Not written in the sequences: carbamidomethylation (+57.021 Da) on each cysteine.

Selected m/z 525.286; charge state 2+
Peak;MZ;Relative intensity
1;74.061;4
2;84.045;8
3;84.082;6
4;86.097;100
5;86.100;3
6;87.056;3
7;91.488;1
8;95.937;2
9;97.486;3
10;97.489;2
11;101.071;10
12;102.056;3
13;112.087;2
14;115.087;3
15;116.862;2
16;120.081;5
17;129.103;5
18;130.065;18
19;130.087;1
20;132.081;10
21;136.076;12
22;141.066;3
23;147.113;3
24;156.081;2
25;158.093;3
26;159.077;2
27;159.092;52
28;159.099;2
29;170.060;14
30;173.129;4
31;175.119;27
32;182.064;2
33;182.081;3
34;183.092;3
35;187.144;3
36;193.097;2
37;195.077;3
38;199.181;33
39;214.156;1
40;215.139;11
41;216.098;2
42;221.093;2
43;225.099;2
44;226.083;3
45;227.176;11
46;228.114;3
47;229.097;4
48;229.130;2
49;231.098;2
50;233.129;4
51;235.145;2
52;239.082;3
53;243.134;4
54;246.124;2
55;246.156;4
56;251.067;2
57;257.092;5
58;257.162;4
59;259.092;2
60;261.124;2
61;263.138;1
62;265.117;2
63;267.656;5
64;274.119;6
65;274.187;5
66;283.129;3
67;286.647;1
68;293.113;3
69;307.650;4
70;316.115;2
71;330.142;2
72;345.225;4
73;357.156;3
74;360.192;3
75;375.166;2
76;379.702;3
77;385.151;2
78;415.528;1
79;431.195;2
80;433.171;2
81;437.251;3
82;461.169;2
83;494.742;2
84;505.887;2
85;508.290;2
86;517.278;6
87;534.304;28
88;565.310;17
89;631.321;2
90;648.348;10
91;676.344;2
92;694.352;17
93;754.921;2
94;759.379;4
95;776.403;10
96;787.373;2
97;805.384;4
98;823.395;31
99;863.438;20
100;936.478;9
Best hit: ILEEGYVAR (99%)
PTMs: none | Elemental formula: C47H76N12O15 | Theoretical neutral mass: 1048.5553 Da | Intensity explained: 48% | Bonds covered: 8 of 8 | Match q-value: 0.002
Peak labels: y1 (175.119), y2 (246.156), y3 (345.225), y4 (508.290), y5 (565.310), y6 (694.352), y7 (823.395), y8 (936.478), b2 (227.176), y1-NH3 (158.093), y2-NH3 (229.130), y6-H2O (676.344), y7-H2O (805.384), a2 (199.181), int(GY-CO) (193.097), int(LE-CO) (215.139), int(GY) (221.093), int(EE-CO) (231.098), int(YV-CO) (235.145), int(LE) (243.134), int(EE) (259.092), int(YV) (263.138), int(EEG) (316.115), Imm-E-H2O (84.045), Imm-L/I (86.097), Imm-E (102.056), Imm-R-NH3 (112.087), Imm-Y (136.076)

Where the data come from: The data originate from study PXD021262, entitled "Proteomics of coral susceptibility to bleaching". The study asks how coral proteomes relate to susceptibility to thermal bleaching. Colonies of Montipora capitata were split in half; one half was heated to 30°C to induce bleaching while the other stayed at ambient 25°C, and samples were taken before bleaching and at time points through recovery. Recorded for this sample: organism: Montipora capitata; material: coral tissue and skeletal matrix. Proteolytic enzyme: trypsin. Instrument and fragmentation method: Q Exactive, HCD.